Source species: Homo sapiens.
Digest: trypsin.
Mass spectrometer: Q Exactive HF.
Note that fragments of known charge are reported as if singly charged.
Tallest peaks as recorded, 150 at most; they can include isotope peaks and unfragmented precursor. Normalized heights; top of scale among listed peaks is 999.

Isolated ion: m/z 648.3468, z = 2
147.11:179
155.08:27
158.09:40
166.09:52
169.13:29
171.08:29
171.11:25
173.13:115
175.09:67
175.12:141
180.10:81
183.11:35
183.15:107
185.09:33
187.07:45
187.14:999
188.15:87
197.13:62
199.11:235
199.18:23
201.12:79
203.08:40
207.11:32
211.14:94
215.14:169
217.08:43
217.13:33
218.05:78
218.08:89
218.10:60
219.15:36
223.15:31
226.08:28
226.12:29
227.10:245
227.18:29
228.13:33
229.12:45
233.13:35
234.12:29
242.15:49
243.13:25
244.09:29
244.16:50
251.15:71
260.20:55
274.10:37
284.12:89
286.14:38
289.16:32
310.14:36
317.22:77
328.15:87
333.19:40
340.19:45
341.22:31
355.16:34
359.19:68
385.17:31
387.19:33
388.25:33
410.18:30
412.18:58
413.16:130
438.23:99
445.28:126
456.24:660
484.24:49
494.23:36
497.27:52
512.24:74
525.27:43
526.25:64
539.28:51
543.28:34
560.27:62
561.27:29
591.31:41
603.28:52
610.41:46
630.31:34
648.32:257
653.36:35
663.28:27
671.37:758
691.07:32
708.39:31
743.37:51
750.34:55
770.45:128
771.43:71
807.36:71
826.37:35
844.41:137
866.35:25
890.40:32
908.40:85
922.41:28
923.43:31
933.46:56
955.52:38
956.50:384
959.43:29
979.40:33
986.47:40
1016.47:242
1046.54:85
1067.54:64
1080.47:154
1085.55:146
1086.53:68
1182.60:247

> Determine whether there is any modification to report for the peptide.
Affirmative: deamidation on Q5.

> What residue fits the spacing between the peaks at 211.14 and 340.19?
The gap amounts to 129.05; the matching residue is glutamate (E) at residue mass 129.04.

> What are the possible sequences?
LPEGQ(deam)VPEGAGLK
Assignment confidence: high

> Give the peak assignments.
m/z 147.11: y1
m/z 260.20: y2
m/z 317.22: y3
m/z 388.25: y4
m/z 445.28: y5
m/z 671.37: y7
m/z 770.45: y8
m/z 956.50: y10
m/z 1085.55: y11
m/z 543.28: y11 2+
m/z 1182.60: y12
m/z 211.14: b2
m/z 340.19: b3
m/z 526.25: b5
m/z 653.36: y7-H2O
m/z 1067.54: y11-H2O
m/z 183.15: a2
m/z 242.15: int(AGL)
m/z 284.12: int(PEG)
m/z 286.14: int(GQ(deam)V)
m/z 355.16: int(PEGA)
m/z 412.18: int(PEGAG)
m/z 413.16: int(PEGQ(deam))
m/z 512.24: int(PEGQ(deam)V)
m/z 525.27: int(PEGAGL)

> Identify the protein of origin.
Protein AHNAK2 (AHNAK2, Q8IVF2), residues 1891 to 1903.

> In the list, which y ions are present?
y1, y2, y3, y4, y5, y7, y8, y10, y11 and y12.

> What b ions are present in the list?
b2, b3 and b5.